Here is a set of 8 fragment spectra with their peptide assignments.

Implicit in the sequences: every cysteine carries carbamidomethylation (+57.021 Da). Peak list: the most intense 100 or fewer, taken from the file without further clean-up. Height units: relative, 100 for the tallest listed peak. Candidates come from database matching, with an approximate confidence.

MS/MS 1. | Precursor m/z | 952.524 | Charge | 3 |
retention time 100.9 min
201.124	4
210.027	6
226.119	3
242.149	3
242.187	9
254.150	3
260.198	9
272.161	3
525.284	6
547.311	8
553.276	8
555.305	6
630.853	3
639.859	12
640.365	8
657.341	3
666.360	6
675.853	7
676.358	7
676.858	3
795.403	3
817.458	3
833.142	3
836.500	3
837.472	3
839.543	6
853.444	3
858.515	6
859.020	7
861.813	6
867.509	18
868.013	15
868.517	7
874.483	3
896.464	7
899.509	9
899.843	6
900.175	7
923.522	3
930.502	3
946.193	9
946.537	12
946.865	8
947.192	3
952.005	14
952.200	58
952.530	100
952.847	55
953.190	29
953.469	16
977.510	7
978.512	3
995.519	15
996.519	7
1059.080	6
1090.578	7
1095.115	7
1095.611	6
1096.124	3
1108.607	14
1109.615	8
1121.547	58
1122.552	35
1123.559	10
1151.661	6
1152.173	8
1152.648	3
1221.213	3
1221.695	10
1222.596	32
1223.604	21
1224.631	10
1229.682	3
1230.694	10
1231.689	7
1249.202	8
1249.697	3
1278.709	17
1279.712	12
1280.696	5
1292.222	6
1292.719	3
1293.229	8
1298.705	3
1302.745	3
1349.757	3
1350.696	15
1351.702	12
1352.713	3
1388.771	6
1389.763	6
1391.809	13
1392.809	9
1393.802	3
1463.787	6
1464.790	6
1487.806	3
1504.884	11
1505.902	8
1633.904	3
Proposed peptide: SALSGHLETVILGLLKTPAQYDASELK isolated at M+1
ID confidence: 90%
Mods: none | Calculated mass: 2853.5488 Da | Order taken from the database: S1-A2, S4-H6, P18-D22, A23-E25, L26-K27
What each peak is: 201.12 internal LS, 242.19 y2-H2O, 254.15 b3-H2O, 260.20 y2, 272.16 b3, 525.28 a6, 547.31 y5, 553.28 b6, 630.85 b13-H2O 2+, 639.86 b13 2+, 640.37 b13 2+ M+1, 666.36 b7, 675.85 y12 2+, 676.36 y12 2+ M+1, 676.86 y12 2+ M+2, 795.40 b8, 817.46 y15 2+, 858.52 b17-H2O 2+, 859.02 b17-H2O 2+ M+1, 861.81 y24 3+, 867.51 b17 2+, 868.01 b17 2+ M+1, 868.52 b17 2+ M+2, 896.46 b9, 899.51 y25 3+, 899.84 y25 3+ M+1, 900.18 y25 3+ M+2, 946.19 precursor-H2O 3+, 952.20 precursor 3+, 952.53 precursor 3+ M+1, 977.51 b10-H2O, 978.51 b10-H2O M+1, 995.52 b10, 996.52 b10 M+1, 1090.58 b11-H2O, 1095.12 y20 2+, 1095.61 y20 2+ M+1, 1108.61 b11, 1109.62 b11 M+1, 1121.55 y10, 1122.55 y10 M+1, 1123.56 y10 M+2, 1151.66 y21 2+, 1221.70 b12, 1222.60 y11, 1223.60 y11 M+1, 1278.71 b13, 1279.71 b13 M+1, 1292.22 y24 2+, 1292.72 y24 2+ M+1, 1293.23 y24 2+ M+2, 1350.70 y12, 1351.70 y12 M+1, 1352.71 y12 M+2, 1391.81 b14, 1392.81 b14 M+1, 1393.80 b14 M+2, 1463.79 y13, 1464.79 y13 M+1, 1504.88 b15, 1633.90 y15

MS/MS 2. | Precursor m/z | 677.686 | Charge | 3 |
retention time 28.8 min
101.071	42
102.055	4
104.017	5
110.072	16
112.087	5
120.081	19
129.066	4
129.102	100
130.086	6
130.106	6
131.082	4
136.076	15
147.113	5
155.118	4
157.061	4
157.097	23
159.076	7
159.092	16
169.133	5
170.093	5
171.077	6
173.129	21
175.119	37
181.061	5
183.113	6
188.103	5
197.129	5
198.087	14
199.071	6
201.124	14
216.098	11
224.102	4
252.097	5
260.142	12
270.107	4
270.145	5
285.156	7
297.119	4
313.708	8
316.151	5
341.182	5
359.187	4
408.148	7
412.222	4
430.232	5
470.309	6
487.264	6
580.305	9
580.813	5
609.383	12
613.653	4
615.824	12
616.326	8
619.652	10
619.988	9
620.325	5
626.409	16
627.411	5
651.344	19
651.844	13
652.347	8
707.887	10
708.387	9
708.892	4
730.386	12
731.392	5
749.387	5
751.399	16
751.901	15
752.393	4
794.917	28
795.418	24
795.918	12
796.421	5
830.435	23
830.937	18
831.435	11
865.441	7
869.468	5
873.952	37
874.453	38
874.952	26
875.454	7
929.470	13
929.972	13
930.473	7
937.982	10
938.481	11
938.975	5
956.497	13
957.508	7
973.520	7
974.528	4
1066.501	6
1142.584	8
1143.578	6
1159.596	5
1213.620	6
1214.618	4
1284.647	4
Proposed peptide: GVQSASSLAAWSMEPVVRR
ID confidence: 99%
Mods: none | Calculated mass: 2030.0367 Da | Order taken from the database: G1-V2, S12-E14, P15-R18
What each peak is: 101.07 immonium Q, 102.06 immonium E, 112.09 immonium R-NH3, 129.10 a2, 130.11 a2 M+1, 131.08 internal SA-CO, 157.10 b2, 159.08 internal SA, 159.09 immonium W, 169.13 internal PV-CO, 173.13 internal SL-CO, 175.12 y1, 183.11 internal SL-H2O, 188.10 internal QS-CO, 197.13 internal PV, 198.09 internal QS-H2O, 201.12 internal SL, 216.10 internal QS, 285.16 b3, 313.71 y5 2+, 487.26 y8 2+, 580.31 y9 2+, 609.38 y5-NH3, 615.82 y10 2+, 616.33 y10 2+ M+1, 626.41 y5, 627.41 y5 M+1, 651.34 y11 2+, 651.84 y11 2+ M+1, 652.35 y11 2+ M+2, 707.89 y12 2+, 708.39 y12 2+ M+1, 708.89 y12 2+ M+2, 751.40 y13 2+, 751.90 y13 2+ M+1, 794.92 y14 2+, 795.42 y14 2+ M+1, 795.92 y14 2+ M+2, 796.42 y14 2+ M+3, 830.44 y15 2+, 830.94 y15 2+ M+1, 831.44 y15 2+ M+2, 865.44 y16-NH3 2+, 869.47 y7-NH3, 873.95 y16 2+, 874.45 y16 2+ M+1, 874.95 y16 2+ M+2, 875.45 y16 2+ M+3, 929.47 y17-NH3 2+, 929.97 y17-NH3 2+ M+1, 930.47 y17-NH3 2+ M+2, 937.98 y17 2+, 938.48 y17 2+ M+1, 938.98 y17 2+ M+2, 956.50 y8-NH3, 957.51 y8-NH3 M+1, 973.52 y8, 974.53 y8 M+1, 1142.58 y9-NH3, 1143.58 y9-NH3 M+1, 1159.60 y9, 1213.62 y10-NH3, 1214.62 y10-NH3 M+1, 1284.65 y11-NH3

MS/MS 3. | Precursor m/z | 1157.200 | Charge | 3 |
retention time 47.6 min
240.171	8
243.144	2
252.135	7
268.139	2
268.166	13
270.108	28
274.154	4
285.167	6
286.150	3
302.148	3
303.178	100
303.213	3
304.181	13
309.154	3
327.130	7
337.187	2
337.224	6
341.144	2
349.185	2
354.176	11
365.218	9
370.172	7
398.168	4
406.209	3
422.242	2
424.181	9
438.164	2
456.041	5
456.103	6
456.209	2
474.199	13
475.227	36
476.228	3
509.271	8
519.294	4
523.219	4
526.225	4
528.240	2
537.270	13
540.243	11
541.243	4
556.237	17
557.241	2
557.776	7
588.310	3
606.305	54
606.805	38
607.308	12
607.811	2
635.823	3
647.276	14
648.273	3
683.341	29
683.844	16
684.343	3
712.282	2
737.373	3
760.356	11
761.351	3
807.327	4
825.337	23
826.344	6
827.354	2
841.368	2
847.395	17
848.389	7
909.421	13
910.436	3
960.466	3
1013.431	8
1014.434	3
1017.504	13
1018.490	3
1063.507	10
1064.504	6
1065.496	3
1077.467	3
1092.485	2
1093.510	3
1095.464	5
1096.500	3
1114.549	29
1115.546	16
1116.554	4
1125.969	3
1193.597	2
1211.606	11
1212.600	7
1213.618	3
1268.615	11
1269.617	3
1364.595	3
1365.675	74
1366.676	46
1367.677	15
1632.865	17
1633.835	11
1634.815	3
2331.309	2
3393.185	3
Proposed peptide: GDPGFPGAQGEPGSQGEPGDPGLPGPPGLSIGDGDQR
ID confidence: 90%
Mods: none | Calculated mass: 3468.5818 Da | Order taken from the database: G1-P3, P6-E11, P12-L23, G32-D33, G34-D35, Q36-R37
What each peak is: 252.14 internal PGP, 268.17 internal PGL, 270.11 b3, 285.17 y2-H2O, 286.15 y2-NH3, 302.15 internal PGF, 303.18 y2, 304.18 y2 M+1, 309.15 internal GPPG, 327.13 b4, 341.14 internal GEPG, 349.19 internal PGPP, 354.18 internal PGAQ, 365.22 internal PGLP, 370.17 internal PGSQ, 406.21 internal PGPPG, 422.24 internal PGLPG, 424.18 internal PGDPG, 474.20 b5, 475.23 y4, 476.23 y4 M+1, 519.29 internal PGLPGP, 537.27 internal PGDPGL, 540.24 internal PGAQGE, 541.24 internal PGAQGE M+1, 556.24 internal PGSQGE, 557.24 internal PGSQGE M+1, 557.78 y11 2+, 606.31 y12 2+, 606.81 y12 2+ M+1, 607.31 y12 2+ M+2, 607.81 y12 2+ M+3, 647.28 y6, 648.27 y6 M+1, 683.34 y14 2+, 683.84 y14 2+ M+1, 684.34 y14 2+ M+2, 760.36 y7, 847.40 y8, 960.47 y9, 1013.43 b11, 1014.43 b11 M+1, 1017.50 y10, 1092.49 b12-H2O, 1114.55 y11, 1115.55 y11 M+1, 1116.55 y11 M+2, 1193.60 y12-H2O, 1211.61 y12, 1212.60 y12 M+1, 1268.62 y13, 1269.62 y13 M+1, 1364.60 b15-H2O, 1365.68 y14, 1366.68 y14 M+1, 1367.68 y14 M+2

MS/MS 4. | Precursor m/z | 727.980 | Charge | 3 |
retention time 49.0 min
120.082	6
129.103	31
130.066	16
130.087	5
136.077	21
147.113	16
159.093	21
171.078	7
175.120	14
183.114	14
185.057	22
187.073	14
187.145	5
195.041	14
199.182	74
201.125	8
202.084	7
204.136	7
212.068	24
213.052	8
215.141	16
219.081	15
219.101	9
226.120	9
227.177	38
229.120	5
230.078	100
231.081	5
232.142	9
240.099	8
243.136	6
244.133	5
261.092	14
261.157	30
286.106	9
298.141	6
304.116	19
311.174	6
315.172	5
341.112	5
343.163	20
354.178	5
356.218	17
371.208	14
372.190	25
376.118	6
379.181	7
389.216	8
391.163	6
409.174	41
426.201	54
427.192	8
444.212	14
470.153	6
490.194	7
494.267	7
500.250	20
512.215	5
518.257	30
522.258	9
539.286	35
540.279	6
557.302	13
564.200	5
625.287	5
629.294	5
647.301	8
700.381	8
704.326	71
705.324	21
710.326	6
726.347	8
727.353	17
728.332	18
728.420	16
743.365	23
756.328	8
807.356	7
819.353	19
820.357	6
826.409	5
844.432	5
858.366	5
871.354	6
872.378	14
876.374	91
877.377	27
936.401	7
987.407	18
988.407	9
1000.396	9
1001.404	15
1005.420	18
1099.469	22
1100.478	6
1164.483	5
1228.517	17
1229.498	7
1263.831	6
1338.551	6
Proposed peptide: DNLTLWTSDMQ(deam)GDGEEQNK
ID confidence: 98%
Mods: deamidation on Q11 | Calculated mass: 2180.9168 Da | Order taken from the database: D1-N2, W6-T7, S8-M10
What each peak is: 129.10 y1-H2O, 130.09 y1-NH3, 147.11 y1, 159.09 immonium W, 187.07 internal Q(deam)G, 187.15 internal LT-CO, 202.08 a2, 212.07 b2-H2O, 213.05 b2-NH3, 215.14 internal LT, 230.08 b2, 231.08 b2 M+1, 244.13 y2-NH3, 261.09 internal MQ(deam), 261.16 y2, 286.11 internal TSD-H2O, 304.12 internal TSD, 315.17 a3, 343.16 b3, 371.21 y3-H2O, 372.19 y3-NH3, 376.12 internal DMQ(deam), 389.22 y3, 426.20 b4-H2O, 444.21 b4, 490.19 internal WTSD, 500.25 y4-H2O, 518.26 y4, 539.29 b5-H2O, 557.30 b5, 629.29 y5-H2O, 647.30 y5, 704.33 y6, 705.32 y6 M+1, 726.35 b6-NH3, 819.35 y7, 820.36 y7 M+1, 826.41 b7-H2O, 844.43 b7, 858.37 y8-H2O, 876.37 y8, 877.38 y8 M+1, 987.41 y9-H2O, 988.41 y9-H2O M+1, 1005.42 y9

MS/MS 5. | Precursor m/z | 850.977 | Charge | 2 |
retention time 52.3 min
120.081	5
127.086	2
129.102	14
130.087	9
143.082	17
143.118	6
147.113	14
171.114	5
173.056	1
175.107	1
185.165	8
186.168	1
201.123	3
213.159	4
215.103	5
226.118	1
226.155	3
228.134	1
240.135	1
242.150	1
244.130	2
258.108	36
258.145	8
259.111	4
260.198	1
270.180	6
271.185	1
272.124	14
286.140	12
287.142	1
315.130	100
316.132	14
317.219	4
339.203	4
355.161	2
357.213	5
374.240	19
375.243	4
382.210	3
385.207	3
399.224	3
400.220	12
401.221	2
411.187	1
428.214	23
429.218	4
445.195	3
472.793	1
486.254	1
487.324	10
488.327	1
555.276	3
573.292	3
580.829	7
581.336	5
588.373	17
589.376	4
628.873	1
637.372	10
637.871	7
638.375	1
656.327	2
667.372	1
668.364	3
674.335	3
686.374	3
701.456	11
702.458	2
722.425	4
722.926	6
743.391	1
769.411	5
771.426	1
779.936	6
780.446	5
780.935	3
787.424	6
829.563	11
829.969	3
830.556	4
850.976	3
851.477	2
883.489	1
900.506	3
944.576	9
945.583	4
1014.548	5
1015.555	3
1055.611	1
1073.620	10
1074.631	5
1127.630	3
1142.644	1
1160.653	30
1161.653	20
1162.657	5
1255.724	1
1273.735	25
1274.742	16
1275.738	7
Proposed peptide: (carb)-VDGILSEDKLTIGGIK
ID confidence: 99%
Mods: carbamylation on the N-terminus | Calculated mass: 1699.9356 Da | Order taken from the database: D8-K9
What each peak is: 129.10 y1-H2O, 130.09 y1-NH3, 143.08 b1, 143.12 internal GI-CO, 147.11 y1, 171.11 internal GI, 173.06 internal DG, 201.12 internal LS, 228.13 internal IGG, 244.13 internal DK, 258.11 b2, 259.11 b2 M+1, 260.20 y2, 286.14 internal DGI, 287.14 internal DGI M+1, 315.13 b3, 316.13 b3 M+1, 317.22 y3, 357.21 y4-NH3, 374.24 y4, 375.24 y4 M+1, 399.22 internal DGIL, 400.22 a4, 401.22 a4 M+1, 428.21 b4, 429.22 b4 M+1, 445.20 internal LSED, 472.79 y9 2+, 486.25 internal EDKL, 487.32 y5, 488.33 y5 M+1, 580.83 y11 2+, 588.37 y6, 589.38 y6 M+1, 637.37 y12 2+, 637.87 y12 2+ M+1, 638.38 y12 2+ M+2, 701.46 y7, 702.46 y7 M+1, 722.43 y14 2+, 722.93 y14 2+ M+1, 769.41 b15-NH3 2+, 771.43 y15-NH3 2+, 779.94 y15 2+, 850.98 precursor 2+, 851.48 precursor 2+ M+1, 944.58 y9, 945.58 y9 M+1, 1055.61 y10-H2O, 1073.62 y10, 1074.63 y10 M+1, 1142.64 y11-H2O, 1160.65 y11, 1161.65 y11 M+1, 1162.66 y11 M+2, 1255.72 y12-H2O, 1273.74 y12, 1274.74 y12 M+1, 1275.74 y12 M+2

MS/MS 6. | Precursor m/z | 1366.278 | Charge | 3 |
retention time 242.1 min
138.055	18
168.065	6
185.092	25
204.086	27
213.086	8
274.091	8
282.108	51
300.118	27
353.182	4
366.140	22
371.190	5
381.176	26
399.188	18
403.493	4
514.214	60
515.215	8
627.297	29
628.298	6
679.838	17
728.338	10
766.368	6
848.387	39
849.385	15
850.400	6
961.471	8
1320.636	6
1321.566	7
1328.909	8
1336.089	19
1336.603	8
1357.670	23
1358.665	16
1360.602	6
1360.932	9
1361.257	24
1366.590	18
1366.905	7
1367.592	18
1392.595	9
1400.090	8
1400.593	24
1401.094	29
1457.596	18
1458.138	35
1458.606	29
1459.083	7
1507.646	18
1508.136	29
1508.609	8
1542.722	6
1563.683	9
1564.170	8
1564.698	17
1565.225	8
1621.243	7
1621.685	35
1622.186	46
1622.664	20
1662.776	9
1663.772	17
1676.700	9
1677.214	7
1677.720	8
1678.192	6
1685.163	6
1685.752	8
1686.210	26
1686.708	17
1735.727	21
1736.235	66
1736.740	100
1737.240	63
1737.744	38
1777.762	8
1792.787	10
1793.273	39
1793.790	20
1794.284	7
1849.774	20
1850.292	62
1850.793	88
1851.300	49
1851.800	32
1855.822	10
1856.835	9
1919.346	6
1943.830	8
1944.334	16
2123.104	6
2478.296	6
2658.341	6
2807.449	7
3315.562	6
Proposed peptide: DPSVDITQDLVDESEEERFDDMSSPGLELPSCELSR
ID confidence: 90%
Mods: only the fixed ones | Calculated mass: 4095.8049 Da | Order taken from the database: D1-P2, Q8-D9, L10-V11, E13-D21, P25-E28, P30-R36
What each peak is: 185.09 a2, 213.09 b2, 282.11 b3-H2O, 300.12 b3, 371.19 a4, 381.18 b4-H2O, 399.19 b4, 514.21 b5, 515.22 b5 M+1, 627.30 b6, 628.30 b6 M+1, 728.34 b7, 766.37 y14 2+, 848.39 y7, 849.39 y7 M+1, 961.47 y8, 1357.67 y12, 1358.67 y12 M+1, 1360.60 precursor-NH3 3+, 1360.93 precursor-NH3 3+ M+1, 1361.26 precursor-NH3 3+ M+2, 1400.09 y24 2+, 1400.59 y24 2+ M+1, 1401.09 y24 2+ M+2, 1457.60 y25 2+, 1563.68 y27 2+, 1662.78 y15, 1663.77 y15 M+1, 1676.70 y29-NH3 2+, 1677.21 y29-NH3 2+ M+1, 1677.72 y29-NH3 2+ M+2, 1735.73 y30 2+, 1736.24 y30 2+ M+1, 1736.74 y30 2+ M+2, 1737.24 y30 2+ M+3, 1849.77 y32 2+

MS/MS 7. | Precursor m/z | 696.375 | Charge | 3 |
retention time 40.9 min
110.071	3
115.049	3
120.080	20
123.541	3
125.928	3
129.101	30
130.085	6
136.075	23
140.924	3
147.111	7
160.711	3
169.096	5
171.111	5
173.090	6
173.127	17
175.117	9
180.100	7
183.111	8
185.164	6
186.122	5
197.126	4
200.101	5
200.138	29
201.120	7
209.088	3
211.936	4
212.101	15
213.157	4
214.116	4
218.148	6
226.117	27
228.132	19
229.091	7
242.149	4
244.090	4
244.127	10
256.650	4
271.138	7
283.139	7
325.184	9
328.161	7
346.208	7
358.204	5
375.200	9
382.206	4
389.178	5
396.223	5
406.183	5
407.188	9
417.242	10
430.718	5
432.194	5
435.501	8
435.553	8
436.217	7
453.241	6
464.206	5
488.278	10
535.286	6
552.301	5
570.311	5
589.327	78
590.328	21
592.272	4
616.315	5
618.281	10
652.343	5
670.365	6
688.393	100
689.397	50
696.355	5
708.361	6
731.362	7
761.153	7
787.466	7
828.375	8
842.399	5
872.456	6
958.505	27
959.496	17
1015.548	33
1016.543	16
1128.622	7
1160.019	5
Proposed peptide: DKYPNLQVIGGNVVTAAQAK isolated at M+1
ID confidence: 90%
Mods: none | Calculated mass: 2085.1219 Da | Order taken from the database: D1-K2, P4-N5, Q7-V8, G10-N12
What each peak is: 115.05 internal GG, 129.10 y1-H2O, 130.09 y1-NH3, 136.08 immonium Y, 147.11 y1, 171.11 internal IG, 173.09 internal TA, 185.16 internal VI-CO, 186.12 internal NV-CO, 200.10 internal AQ, 200.14 y2-H2O, 201.12 y2-NH3, 212.10 internal PN, 213.16 internal VI, 214.12 internal NV, 218.15 y2, 226.12 b2-H2O, 228.13 internal NL, 229.09 internal GGN, 242.15 internal LQ, 244.13 b2, 271.14 internal GNV, 325.18 internal PNL, 328.16 internal GGNV, 346.21 y3, 389.18 b3-H2O, 407.19 b3, 417.24 y4, 453.24 internal PNLQ, 488.28 y5, 589.33 y6, 590.33 y6 M+1, 618.28 b5, 688.39 y7, 689.40 y7 M+1, 731.36 b6, 787.47 y8, 842.40 b7-NH3, 958.51 b8, 1015.55 y11, 1016.54 y11 M+1, 1128.62 y12

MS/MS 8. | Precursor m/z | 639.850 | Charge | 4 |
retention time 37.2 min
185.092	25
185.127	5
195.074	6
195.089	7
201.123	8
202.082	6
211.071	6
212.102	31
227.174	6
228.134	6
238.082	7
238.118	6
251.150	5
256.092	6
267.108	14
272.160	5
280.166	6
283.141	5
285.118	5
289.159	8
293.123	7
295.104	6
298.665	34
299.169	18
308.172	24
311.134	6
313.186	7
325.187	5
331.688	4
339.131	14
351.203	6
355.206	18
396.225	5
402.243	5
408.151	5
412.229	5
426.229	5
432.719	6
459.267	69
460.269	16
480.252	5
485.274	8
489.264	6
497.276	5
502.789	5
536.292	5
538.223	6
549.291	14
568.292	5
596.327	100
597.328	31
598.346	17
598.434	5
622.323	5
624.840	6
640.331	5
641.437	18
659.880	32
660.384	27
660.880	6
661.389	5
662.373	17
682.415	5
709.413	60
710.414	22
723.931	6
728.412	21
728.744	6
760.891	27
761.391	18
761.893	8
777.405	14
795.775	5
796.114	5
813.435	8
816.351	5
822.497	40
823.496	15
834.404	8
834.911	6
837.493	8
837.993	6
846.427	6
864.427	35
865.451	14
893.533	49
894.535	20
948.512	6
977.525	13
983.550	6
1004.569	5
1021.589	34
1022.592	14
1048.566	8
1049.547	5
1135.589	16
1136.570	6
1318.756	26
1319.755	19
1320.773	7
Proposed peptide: (carb)-QTTSNLGHLNKPSIQALIHGLNR isolated at M+1
ID confidence: 85%
Mods: carbamylation on the N-terminus | Calculated mass: 2554.3728 Da | Order taken from the database: Q1-H8, L9-N10, P12-I14, N22-R23
What each peak is: 185.09 internal PS, 185.13 internal AL, 195.09 internal GH, 201.12 internal SI, 202.08 internal SN, 227.17 internal LI, 228.13 internal NL, 251.15 internal HL, 256.09 b2-NH3, 289.16 y2, 298.67 y5 2+, 299.17 y5 2+ M+1, 308.17 internal LGH, 313.19 internal KPS, 355.21 y6 2+, 402.24 y3, 459.27 y4, 460.27 y4 M+1, 502.79 y9-NH3 2+, 596.33 y5, 597.33 y5 M+1, 659.88 y12 2+, 660.38 y12 2+ M+1, 660.88 y12 2+ M+2, 709.41 y6, 710.41 y6 M+1, 723.93 y13 2+, 822.50 y7, 823.50 y7 M+1, 837.49 y15 2+, 837.99 y15 2+ M+1, 893.53 y8, 894.54 y8 M+1, 1004.57 y9-NH3, 1021.59 y9, 1022.59 y9 M+1, 1318.76 y12, 1319.76 y12 M+1

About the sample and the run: The analysed material came from Homo sapiens. Enzyme used for proteolysis: trypsin. Fragmentation: HCD.